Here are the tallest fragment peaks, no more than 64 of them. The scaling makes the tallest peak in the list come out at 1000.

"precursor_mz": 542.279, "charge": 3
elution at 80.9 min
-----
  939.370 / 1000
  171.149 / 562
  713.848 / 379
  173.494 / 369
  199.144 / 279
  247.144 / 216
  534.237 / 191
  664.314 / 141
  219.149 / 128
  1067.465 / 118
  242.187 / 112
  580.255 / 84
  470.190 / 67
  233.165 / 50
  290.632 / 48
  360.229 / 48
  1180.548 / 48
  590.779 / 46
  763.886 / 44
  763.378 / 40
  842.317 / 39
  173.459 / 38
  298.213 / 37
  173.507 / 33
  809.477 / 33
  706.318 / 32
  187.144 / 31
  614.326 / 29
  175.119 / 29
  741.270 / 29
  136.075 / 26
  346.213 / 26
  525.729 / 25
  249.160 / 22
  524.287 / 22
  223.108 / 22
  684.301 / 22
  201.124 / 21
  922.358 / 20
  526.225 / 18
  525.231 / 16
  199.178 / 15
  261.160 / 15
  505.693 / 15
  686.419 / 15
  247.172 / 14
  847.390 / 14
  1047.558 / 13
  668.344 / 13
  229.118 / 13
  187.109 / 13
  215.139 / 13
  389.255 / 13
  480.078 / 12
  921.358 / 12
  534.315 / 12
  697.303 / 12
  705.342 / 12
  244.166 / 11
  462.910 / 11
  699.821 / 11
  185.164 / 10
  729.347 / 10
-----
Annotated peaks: 171.149 -> a2 | 175.119 -> y1 | 199.144 -> b2 | 219.149 -> VF-CO internal | 233.165 -> FI-CO internal | 242.187 -> IK internal | 247.144 -> VF internal | 261.160 -> FI internal | 290.632 -> y4++ | 298.213 -> b3 | 346.213 -> VVF internal | 360.229 -> VFI internal | 389.255 -> FIK internal | 470.190 -> y7++ | 525.231 -> y8-H2O++ | 534.237 -> y8++ | 580.255 -> y4 | 590.779 -> y9++ | 664.314 -> y10++ | 713.848 -> y11++ | 741.270 -> y5 | 763.378 -> y12++ | 763.886 -> y12++ 13C | 842.317 -> y6 | 921.358 -> y7-H2O | 939.370 -> y7 | 1067.465 -> y8 | 1180.548 -> y9
Possible peptides:
1) VVVFIKPTC[Carboxymethyl]PFC[Carboxymethyl]R, 99%
PTMs: carboxymethylation on C9 and carboxymethylation on C12 | Chemical formula: C75H117N17O19S2 | Explained intensity: 79% | Backbone bonds with an ion: 10 of 12 | Observed mass: 1623.815 Da | Order taken from the database: P10-C12

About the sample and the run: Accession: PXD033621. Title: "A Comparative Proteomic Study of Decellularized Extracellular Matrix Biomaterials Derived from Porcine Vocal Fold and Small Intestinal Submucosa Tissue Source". Derived from Sus scrofa. Recorded for this sample: material: vocal fold; treatment: native (not decellularized). The digesting enzyme was trypsin. Analysis was carried out on Orbitrap Fusion.